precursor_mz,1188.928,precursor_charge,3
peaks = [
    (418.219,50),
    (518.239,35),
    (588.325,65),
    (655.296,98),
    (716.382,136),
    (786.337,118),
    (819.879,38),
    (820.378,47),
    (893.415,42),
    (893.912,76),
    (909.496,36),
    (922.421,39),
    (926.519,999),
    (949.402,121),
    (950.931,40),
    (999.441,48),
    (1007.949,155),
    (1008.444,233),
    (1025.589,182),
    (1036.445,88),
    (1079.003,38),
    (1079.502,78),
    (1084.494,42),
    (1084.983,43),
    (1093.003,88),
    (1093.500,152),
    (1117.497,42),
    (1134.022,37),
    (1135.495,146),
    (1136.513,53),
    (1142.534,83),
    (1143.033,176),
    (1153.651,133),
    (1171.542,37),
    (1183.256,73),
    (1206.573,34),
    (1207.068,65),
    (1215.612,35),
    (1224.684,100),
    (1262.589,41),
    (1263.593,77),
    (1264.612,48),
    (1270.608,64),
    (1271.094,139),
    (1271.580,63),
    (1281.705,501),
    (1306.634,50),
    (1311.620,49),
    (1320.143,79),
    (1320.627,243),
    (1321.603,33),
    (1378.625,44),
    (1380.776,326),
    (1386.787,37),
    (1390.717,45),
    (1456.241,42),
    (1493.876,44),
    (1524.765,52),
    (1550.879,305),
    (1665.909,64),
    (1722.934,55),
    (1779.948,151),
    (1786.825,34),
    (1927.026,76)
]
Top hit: KGGSM(ox)HMYSVK(ac)NNFFGGNGIVGAQVPIGAGLGWR (uncertain, 45%); else K(ac)GGSMHM(ox)YSVKNNFFGGNGIVGAQVPIGAGLGWR (outside chance, 20%); else (ac)-KGGSM(ox)HMYSVKNNFFGGNGIVGAQVPIGAGLGWR (outside chance, 15%); else K(ac)GGSM(ox)HMYSVKNNFFGGNGIVGAQVPIGAGLGWR (outside chance, 15%)
Positional isomers that this scan does not fully resolve.
Ion assignments (top candidate): 926.519 -> y9 | 1281.705 -> y13 | 1380.776 -> y14 | 1550.879 -> y16 | 1320.627 -> b25^2+i | 1008.444 -> b18^2+i | 1025.589 -> y10 | 1143.033 -> b21^2+i | 1007.949 -> b18^2 | 1093.500 -> b20^2+i | 1271.094 -> b24^2+i | 716.382 -> y7 | 1153.651 -> y11 | 1224.684 -> y12 | 1093.003 -> b20^2 | 1036.445 -> b19^2 | 1142.534 -> b21^2 | 1320.143 -> b25^2 | 893.912 -> b15^2 | 1183.256 -> parent-17^3 | 1207.068 -> b23^2+i | 588.325 -> y5 | 1270.608 -> b24^2 | 1271.580 -> b24^2+2i | 418.219 -> y3 | 1311.620 -> b25-17^2 | 999.441 -> b18-17^2 | 820.378 -> b14^2 | 1493.876 -> y15 | 1378.625 -> b12 | 1084.983 -> b20-17^2+i | 1084.494 -> b20-17^2 | 950.931 -> b17^2 | 922.421 -> b16^2 | 1134.022 -> b21-17^2 | 909.496 -> y9-17 | 1206.573 -> b23^2 | 1786.825 -> b15

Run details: Organisms in this study: Leishmania tarentolae and Trypanosoma cruzi cruzi. Data were collected on Q Exactive.